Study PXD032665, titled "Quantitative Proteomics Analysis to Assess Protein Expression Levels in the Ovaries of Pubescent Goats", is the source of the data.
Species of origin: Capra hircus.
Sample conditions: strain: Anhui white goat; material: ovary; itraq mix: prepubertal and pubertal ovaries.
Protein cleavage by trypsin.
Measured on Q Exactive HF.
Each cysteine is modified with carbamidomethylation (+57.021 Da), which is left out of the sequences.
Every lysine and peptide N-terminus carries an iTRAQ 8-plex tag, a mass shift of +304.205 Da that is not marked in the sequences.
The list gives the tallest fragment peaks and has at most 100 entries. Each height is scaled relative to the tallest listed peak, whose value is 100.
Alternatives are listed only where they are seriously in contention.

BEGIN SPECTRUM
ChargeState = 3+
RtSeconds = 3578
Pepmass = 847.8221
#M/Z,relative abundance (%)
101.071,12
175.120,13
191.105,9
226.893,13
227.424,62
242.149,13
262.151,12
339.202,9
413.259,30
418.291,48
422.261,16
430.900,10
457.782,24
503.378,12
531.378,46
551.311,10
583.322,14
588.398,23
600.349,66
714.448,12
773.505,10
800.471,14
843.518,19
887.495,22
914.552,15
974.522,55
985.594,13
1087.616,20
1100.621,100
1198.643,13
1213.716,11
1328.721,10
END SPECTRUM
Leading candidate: LLGPSAAADILQLSSSLPLQSR (very strong)
Modifications: only the fixed ones
Elemental formula: C105[13C]7H193N30[15N]O35
Monoisotopic mass: 2540.4481 Da
Precursor error: -1.4 ppm
Backbone bonds with an ion: 15 of 21
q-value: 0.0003
Species: Capra hircus
Order not shown by the fragments: P4-A6, L11-Q12, S16-L17, P18-Q20
Labelled peaks: [(101.071, "imm Q"), (175.120, "y1"), (242.149, "internal LQ"), (262.151, "y2"), (339.202, "internal PLQ"), (418.291, "b1"), (503.378, "a2"), (531.378, "b2"), (583.322, "y5-NH3"), (588.398, "b3"), (600.349, "y5"), (800.471, "y7"), (843.518, "b6"), (887.495, "y8"), (914.552, "b7"), (974.522, "y9"), (985.594, "b8"), (1087.616, "y10"), (1100.621, "b9"), (1198.643, "y11-NH3"), (1213.716, "b10")]